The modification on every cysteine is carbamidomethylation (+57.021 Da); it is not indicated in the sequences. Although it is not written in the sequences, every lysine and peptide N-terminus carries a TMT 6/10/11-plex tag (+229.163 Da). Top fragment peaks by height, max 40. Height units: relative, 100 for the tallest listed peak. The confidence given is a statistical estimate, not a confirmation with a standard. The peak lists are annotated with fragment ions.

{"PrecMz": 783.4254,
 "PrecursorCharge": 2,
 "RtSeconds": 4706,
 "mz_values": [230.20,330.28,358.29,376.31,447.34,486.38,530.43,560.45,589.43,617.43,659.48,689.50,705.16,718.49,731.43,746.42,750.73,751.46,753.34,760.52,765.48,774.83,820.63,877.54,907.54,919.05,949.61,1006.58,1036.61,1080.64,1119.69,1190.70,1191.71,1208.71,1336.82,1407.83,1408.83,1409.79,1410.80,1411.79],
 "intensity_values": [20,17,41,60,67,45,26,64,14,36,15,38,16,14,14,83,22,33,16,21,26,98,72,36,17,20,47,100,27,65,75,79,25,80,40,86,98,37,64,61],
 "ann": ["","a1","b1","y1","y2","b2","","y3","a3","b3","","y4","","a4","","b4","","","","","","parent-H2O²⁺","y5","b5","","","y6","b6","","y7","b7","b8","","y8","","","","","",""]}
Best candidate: QQMEMEIAK
Confidence: confident, 99%
Elemental formula: C61[13C]8H118N14[15N]2O20S2 | Calculated mass: 1564.8359 Da | Share of listed intensity explained: 62% | Bonds covered: 8 of 8 | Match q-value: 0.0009 | Protein match: Msx2-interacting protein (SPEN, Q96T58) | Measured neutral mass: 1564.836 Da | Order taken from the database: none

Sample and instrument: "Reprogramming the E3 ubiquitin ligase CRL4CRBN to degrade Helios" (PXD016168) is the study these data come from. The material is from Homo sapiens. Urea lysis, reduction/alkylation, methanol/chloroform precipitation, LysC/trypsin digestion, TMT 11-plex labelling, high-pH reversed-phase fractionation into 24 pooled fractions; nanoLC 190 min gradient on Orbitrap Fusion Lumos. Recorded for this sample: run type: fraction series; strain: Jurkat; material: cells; health: T-cell acute lymphoblastic leukemia cell line; time: 4 hours; tmt channels: vehicle (DMSO) x3, ALV1 1 µM, ALV2 1 µM; fraction: 21. Proteins were cut into peptides with trypsin. MS instrument: Orbitrap Fusion Lumos | fragmentation: CID. Fragment m/z values are accurate only to about 0.5.